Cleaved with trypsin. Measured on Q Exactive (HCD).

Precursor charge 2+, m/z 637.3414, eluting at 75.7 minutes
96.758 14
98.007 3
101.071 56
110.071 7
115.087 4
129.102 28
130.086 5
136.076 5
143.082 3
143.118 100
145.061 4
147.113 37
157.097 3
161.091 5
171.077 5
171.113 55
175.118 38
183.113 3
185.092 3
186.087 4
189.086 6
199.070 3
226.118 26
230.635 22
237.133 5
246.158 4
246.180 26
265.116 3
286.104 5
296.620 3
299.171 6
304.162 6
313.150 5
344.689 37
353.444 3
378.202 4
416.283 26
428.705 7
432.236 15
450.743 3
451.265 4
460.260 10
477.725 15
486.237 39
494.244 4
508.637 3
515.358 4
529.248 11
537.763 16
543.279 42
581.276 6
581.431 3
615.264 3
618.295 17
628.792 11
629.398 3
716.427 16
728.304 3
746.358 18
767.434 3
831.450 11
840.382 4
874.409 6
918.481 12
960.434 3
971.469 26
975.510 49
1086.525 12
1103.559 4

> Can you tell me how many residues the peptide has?
Residues: 13.

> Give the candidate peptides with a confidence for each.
{"AVQGSDSNVGIVK": "99%"}

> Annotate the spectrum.
101.071 -> Q immonium; 129.102 -> y1-H2O; 130.086 -> y1-NH3; 143.118 -> a2; 145.061 -> GS internal; 147.113 -> y1; 157.097 -> VG internal; 171.113 -> b2; 186.087 -> QG internal; 246.180 -> y2; 299.171 -> b3; 416.283 -> y4; 450.743 -> y9-H2O++; 515.358 -> y5; 543.279 -> y11-H2O++; 629.398 -> y6; 716.427 -> y7; 831.450 -> y8; 840.382 -> b9-H2O; 918.481 -> y9; 975.510 -> y10; 1086.525 -> y11-NH3; 1103.559 -> y11

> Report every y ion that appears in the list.
y1, y2, y4, y5, y6, y7, y8, y9, y10 and y11.

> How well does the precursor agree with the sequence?
The calculated m/z equals 637.3410; accordingly, the error equals +0.7 ppm.

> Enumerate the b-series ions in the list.
b2 and b3.

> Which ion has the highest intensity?
At m/z 143.118 the ion is a2, which denotes the first 2 residues (AV), charge 1+, minus CO.